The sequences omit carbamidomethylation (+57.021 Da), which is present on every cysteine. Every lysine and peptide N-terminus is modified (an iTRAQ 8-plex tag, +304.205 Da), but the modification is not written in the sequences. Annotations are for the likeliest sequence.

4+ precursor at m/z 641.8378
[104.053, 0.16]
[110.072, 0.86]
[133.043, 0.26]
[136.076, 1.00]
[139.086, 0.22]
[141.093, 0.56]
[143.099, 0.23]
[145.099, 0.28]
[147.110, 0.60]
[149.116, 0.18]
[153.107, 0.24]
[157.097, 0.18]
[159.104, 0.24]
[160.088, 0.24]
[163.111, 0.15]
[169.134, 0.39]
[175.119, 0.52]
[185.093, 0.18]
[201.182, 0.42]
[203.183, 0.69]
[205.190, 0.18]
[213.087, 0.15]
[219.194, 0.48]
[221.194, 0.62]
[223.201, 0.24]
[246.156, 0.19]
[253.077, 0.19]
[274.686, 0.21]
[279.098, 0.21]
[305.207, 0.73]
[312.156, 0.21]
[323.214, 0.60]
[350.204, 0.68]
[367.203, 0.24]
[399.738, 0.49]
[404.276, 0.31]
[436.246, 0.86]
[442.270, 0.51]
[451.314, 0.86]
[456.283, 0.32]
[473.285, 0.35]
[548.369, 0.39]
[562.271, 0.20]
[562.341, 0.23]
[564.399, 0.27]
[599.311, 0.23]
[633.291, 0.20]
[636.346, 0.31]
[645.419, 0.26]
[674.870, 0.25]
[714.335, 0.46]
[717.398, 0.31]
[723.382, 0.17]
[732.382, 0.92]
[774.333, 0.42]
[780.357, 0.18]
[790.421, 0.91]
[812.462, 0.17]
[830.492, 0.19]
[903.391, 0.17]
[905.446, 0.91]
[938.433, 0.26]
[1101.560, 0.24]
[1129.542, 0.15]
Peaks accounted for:
  104.053 imm(M)
  136.076 imm(Y)
  175.119 y1
  246.156 y2
  312.156 DPV internal
  367.203 y6 2+
  436.246 b1
  473.285 y4
  599.311 b2
  636.346 y5
  674.870 b6 2+
  714.335 b3
  723.382 b7-H2O 2+
  732.382 b7 2+
  790.421 y7
  905.446 y8
  1101.560 y10
Match: MYDTTKDPVDGPYNIAR
Probability: 99%
Next best: nothing close
Calculated monoisotopic mass: 2563.3202 Da | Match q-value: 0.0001 | From protein: VCBS repeat-containing protein (C7M84_000902, A0A423TV81) | Neutral mass: 2563.322 Da | Residues the ladder does not order: T4-K6, P8-V9, N14-I15

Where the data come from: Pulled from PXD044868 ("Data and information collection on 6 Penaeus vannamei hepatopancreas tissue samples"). Organism(s): Penaeus vannamei. Experimental condition: material: hepatopancreas; treatment: white spot syndrome virus infection; time: 12 h post infection. Cleavage enzyme: trypsin. MS used: Q Exactive HF.